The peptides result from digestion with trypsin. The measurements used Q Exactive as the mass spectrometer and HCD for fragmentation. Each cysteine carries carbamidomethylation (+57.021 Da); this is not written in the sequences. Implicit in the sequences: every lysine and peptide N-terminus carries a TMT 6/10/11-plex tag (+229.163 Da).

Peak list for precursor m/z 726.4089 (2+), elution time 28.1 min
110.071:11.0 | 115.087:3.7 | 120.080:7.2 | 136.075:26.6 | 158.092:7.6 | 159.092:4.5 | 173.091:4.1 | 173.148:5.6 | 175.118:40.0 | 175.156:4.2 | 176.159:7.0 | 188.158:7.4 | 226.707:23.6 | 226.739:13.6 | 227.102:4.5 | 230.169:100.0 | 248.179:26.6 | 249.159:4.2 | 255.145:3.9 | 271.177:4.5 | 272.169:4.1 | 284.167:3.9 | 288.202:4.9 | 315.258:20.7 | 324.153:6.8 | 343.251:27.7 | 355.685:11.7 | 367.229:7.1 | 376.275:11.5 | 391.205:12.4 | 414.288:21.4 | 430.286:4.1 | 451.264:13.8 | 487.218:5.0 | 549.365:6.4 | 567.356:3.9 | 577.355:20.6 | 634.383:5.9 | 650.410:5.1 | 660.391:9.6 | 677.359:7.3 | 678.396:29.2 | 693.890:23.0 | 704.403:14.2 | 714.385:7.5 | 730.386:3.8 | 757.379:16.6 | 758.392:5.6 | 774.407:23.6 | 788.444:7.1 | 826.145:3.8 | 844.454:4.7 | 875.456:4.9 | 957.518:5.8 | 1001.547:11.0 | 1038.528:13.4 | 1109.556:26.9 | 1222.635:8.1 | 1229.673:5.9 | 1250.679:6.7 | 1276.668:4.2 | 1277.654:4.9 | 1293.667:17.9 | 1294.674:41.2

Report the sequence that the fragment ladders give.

The neutral mass calculated from the precursor m/z 726.4089 and charge 2+ is 1450.803 Da.

y ions read from the C-terminal end; the starting point is water plus a proton (19.018):
y1 175.118: +156.100 = R
y2 288.202: +113.084 = L/I
y3 451.264: +163.062 = Y
y5 677.359: +226.095 = perhaps E + P (order unknown)
y6 774.407: +97.048 = P
y7 875.456: +101.049 = T
y8 1038.528: +163.072 = Y
y9 1109.556: +71.028 = A
Taking the last y ion from MH+ leaves 342.25 = L/I with the terminal +229.16

Here is the b series, read from the N-terminus and starting from a proton (1.007):
b1 343.251: +342.244 = L/I with the terminal +229.16
b2 414.288: +71.037 = A
b3 577.355: +163.067 = Y
b4 678.396: +101.041 = T
b(n) 1001.547: +323.151 = perhaps H + W (order unknown)
Last b ion to whole peptide (MH+, less water): 432.25 = a stretch of undetermined residues

The steps fix LAYTP<gap 226.095>YLR, where a mass stands for residues that they leave open. Read L as L or I.

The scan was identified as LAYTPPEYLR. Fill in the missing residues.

226.095 Da is PE, whose residues add up to 226.095.
Peptide mass: 1450.802 Da (calculated).

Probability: 0.99
Peaks accounted for:
Y immonium: 136.08
y1-NH3: 158.09
y1: 175.12
int PE: 227.10
whole tag: 230.17
y2-NH3: 271.18
y2: 288.20
a1: 315.26
int PPE: 324.15
b1: 343.25
b2: 414.29
y3: 451.26
int PPEY: 487.22
a3: 549.37
b3: 577.36
a4: 650.41
b4-H2O: 660.39
y5: 677.36
b4: 678.40
y6-NH3: 757.38
y6-NH3 iso1: 758.39
y6: 774.41
y7: 875.46
b7: 1001.55
y8: 1038.53
y9: 1109.56